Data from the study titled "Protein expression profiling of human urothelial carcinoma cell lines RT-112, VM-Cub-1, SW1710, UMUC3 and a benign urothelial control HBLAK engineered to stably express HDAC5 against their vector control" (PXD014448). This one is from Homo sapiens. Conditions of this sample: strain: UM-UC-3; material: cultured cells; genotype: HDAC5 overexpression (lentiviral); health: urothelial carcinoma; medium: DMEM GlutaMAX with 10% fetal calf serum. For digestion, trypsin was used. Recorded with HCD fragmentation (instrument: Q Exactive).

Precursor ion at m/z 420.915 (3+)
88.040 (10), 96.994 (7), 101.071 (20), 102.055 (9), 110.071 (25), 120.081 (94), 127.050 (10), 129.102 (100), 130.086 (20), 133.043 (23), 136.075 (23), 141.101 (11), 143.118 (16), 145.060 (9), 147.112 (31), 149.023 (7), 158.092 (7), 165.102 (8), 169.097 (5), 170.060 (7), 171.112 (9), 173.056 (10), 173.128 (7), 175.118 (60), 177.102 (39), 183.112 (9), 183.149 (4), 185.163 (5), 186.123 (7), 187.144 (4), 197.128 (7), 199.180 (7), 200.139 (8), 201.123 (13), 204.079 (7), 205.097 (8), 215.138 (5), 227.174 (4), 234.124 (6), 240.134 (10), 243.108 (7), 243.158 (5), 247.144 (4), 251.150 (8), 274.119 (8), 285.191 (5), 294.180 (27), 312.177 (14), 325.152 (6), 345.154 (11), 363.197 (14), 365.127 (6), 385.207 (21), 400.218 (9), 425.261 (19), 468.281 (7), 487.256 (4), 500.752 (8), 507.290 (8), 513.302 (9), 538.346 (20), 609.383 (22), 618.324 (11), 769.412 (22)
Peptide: [Carbamidomethyl]-VKDILQNVFK (prob. 65%); VK[Carbamidomethyl]DILQNVFK (prob. 10%)
The fragments leave the site open.
Ion assignments for the first candidate:
147.112  y1 +K
294.180  y2 +F
197.128  y3++ +V
507.290  y4 +N
285.191  b2 +[Carbamidomethyl]-VK
400.218  b3 +D
513.302  b4 +I
130.086  y1-NH3
618.324  y5-NH3
129.102  a1
88.040  immonium D
101.071  immonium Q
120.081  immonium F